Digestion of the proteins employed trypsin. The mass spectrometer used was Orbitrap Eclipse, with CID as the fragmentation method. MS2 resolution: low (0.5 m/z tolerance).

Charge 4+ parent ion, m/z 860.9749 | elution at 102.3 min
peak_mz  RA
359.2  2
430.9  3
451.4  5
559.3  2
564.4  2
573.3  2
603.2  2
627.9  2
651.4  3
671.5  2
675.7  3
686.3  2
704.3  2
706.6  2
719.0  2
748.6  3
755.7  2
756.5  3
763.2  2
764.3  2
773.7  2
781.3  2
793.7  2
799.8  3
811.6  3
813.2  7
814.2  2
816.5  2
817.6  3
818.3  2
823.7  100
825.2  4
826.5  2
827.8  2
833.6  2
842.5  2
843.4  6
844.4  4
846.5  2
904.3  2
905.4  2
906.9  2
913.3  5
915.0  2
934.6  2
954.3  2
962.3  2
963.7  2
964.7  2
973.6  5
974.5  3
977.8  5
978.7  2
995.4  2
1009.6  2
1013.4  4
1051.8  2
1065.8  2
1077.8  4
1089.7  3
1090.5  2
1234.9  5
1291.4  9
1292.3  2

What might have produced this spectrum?
[TMTpro]-SALRPSGPALSGLLSLEAEENALPGFAEALR (confident)

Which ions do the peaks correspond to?
y8 2+ 430.9 | b10 2+ 627.9 | b13 2+ 756.5 | b16 2+ 913.3 | b17 2+ 977.8 | b19 2+ 1077.8 | b22 3+ 823.7 | b23 2+ 1291.4 | y8-NH3 843.4

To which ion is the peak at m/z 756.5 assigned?
That's b13 2+ at m/z 756.5, in other words the first 13 residues (SALRPSGPALSGL), charge 2+.

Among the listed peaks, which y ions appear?
y8.

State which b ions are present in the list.
b10, b13, b16, b17, b19, b22 and b23.

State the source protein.
Phosphopantothenate--cysteine ligase (PPCS, Q9HAB8), residues 103 to 133.